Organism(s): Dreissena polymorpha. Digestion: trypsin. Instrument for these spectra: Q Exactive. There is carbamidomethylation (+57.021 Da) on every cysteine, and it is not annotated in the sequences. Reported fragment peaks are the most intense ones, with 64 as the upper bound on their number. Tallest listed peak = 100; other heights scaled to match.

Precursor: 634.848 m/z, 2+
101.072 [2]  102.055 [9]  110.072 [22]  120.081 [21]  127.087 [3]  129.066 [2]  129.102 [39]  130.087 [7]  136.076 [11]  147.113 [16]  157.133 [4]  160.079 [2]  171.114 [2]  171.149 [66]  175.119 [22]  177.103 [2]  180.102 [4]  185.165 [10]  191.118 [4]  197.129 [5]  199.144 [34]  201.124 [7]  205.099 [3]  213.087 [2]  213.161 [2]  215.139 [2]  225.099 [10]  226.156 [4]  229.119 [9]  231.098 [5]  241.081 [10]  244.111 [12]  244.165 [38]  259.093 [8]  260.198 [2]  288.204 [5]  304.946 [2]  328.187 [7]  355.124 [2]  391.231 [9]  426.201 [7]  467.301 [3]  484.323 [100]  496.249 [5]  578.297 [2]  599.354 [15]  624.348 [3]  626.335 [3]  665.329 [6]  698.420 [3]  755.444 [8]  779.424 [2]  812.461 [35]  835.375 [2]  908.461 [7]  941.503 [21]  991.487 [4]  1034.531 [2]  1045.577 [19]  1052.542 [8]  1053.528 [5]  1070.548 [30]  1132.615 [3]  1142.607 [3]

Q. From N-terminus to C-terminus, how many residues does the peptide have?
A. Number of residues: 12.

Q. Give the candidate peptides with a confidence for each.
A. {"VVEEGGVDPVLR": "99%"}

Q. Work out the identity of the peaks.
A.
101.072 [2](n/a)  102.055 [9](imm(E))  110.072 [22](n/a)  120.081 [21](n/a)  127.087 [3](n/a)  129.066 [2](n/a)  129.102 [39](n/a)  130.087 [7](n/a)  136.076 [11](n/a)  147.113 [16](n/a)  157.133 [4](n/a)  160.079 [2](n/a)  171.114 [2](n/a)  171.149 [66](a2)  175.119 [22](y1)  177.103 [2](n/a)  180.102 [4](n/a)  185.165 [10](internal-VL-CO)  191.118 [4](n/a)  197.129 [5](internal-PV)  199.144 [34](b2)  201.124 [7](internal-VE-CO)  205.099 [3](n/a)  213.087 [2](internal-DP)  213.161 [2](internal-VL)  215.139 [2](n/a)  225.099 [10](n/a)  226.156 [4](n/a)  229.119 [9](internal-VE)  231.098 [5](internal-EE-CO)  241.081 [10](internal-EE-H2O)  244.111 [12](n/a)  244.165 [38](n/a)  259.093 [8](internal-EE)  260.198 [2](n/a)  288.204 [5](y2)  304.946 [2](n/a)  328.187 [7](b3)  355.124 [2](n/a)  391.231 [9](n/a)  426.201 [7](n/a)  467.301 [3](y4-NH3)  484.323 [100](y4)  496.249 [5](n/a)  578.297 [2](n/a)  599.354 [15](y5)  624.348 [3](n/a)  626.335 [3](precursor-NH3^2)  665.329 [6](n/a)  698.420 [3](y6)  755.444 [8](y7)  779.424 [2](n/a)  812.461 [35](y8)  835.375 [2](n/a)  908.461 [7](n/a)  941.503 [21](y9)  991.487 [4](n/a)  1034.531 [2](n/a)  1045.577 [19](n/a)  1052.542 [8](y10-H2O)  1053.528 [5](y10-NH3)  1070.548 [30](y10)  1132.615 [3](n/a)  1142.607 [3](n/a)

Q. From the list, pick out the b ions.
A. b2 and b3.